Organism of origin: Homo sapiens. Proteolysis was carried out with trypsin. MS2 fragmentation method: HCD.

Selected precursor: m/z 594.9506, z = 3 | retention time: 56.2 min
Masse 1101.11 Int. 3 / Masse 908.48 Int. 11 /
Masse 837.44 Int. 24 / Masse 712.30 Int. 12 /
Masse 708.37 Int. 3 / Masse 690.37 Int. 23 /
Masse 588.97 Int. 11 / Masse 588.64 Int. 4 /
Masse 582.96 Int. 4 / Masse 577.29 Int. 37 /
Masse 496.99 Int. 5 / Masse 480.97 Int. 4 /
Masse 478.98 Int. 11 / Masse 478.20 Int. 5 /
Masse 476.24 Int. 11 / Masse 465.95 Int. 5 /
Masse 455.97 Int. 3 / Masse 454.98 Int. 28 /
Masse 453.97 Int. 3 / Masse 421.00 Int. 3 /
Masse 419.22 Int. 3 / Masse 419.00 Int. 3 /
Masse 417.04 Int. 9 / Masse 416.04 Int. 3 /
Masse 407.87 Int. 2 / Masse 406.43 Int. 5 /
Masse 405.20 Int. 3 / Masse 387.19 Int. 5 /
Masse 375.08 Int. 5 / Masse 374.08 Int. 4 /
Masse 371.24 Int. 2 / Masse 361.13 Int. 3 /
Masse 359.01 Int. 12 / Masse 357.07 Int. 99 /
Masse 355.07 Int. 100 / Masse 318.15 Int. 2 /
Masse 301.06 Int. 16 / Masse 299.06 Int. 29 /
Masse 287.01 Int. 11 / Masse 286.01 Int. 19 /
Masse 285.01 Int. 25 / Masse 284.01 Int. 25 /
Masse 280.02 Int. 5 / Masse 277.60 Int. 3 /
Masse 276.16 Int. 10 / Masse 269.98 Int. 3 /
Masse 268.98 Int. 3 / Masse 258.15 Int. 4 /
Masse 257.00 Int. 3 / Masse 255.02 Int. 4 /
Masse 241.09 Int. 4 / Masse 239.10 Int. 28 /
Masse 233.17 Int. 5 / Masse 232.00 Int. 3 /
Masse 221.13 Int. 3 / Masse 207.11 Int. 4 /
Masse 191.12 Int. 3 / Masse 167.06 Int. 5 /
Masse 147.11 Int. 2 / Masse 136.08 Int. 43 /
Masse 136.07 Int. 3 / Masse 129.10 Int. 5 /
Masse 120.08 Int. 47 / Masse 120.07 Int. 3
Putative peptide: FSTFNDYAFLTAEEK (very strong, 99%)
Molecular formula: C83H115N17O27 | Explained intensity: 31% | Cleavages seen: 9 of 14 | Protein's organism: Homo sapiens | Neutral mass: 1781.830 Da | Order not shown by the fragments: F1-D6
Identified fragments:
m/z 120.08: immonium F
m/z 129.10: y1-18
m/z 136.08: immonium Y
m/z 147.11: y1
m/z 207.11: a2
m/z 258.15: y2-18
m/z 276.16: y2
m/z 318.15: b3-18
m/z 387.19: y3-18
m/z 405.20: y3
m/z 419.22: y7^2+
m/z 476.24: y4
m/z 577.29: y5
m/z 690.37: y6
m/z 712.30: b6
m/z 837.44: y7
m/z 908.48: y8